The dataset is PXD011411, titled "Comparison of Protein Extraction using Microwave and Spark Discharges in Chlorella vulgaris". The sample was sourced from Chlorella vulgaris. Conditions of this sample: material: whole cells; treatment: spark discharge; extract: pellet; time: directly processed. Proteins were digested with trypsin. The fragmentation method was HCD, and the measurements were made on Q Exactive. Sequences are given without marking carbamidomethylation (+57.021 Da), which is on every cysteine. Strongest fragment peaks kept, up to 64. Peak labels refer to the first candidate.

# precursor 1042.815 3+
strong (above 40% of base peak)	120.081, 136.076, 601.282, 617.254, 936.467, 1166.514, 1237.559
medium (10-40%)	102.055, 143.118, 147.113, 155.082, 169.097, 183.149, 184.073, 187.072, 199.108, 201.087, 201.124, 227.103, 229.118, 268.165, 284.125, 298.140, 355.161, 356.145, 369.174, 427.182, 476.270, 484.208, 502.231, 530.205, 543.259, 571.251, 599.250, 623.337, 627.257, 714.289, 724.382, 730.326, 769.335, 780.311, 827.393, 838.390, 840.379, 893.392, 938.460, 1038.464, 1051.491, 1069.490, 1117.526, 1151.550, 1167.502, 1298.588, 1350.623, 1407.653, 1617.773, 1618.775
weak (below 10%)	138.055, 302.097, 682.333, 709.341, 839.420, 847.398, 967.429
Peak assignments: 102.055 [imm E]; 120.081 [imm F]; 136.076 [imm Y]; 147.113 [y1]; 187.072 [b2]; 268.165 [int. PLG]; 284.125 [int. PGE]; 302.097 [b3]; 355.161 [int. PGEA]; 476.270 [y4]; 502.231 [int. PGEAF]; 530.205 [b5]; 617.254 [int. PGEAFD]; 623.337 [y5]; 724.382 [y6]; 730.326 [b7]; 839.420 [y7]; 893.392 [b8]; 936.467 [y8]; 1051.491 [y9]; 1117.526 [y21(2+)]; 1166.514 [y10]; 1237.559 [y11]; 1350.623 [y12]; 1407.653 [y13]; 1617.773 [y15]; 1618.775 [y15 isotope]
Top hit: GEDLDSLYPGEAFDPLGLADDPDTFSELK (99%)
Chemical formula: C139H204N30O52
Calculated mass: 3125.4241 Da
Backbone bonds with an ion: 17 of 28
Protein's organism: Chlorella vulgaris
Residues whose order the peaks leave open: G1-E2, L4-D5, S6-L7, P9-D14, P15-L16, S26-L28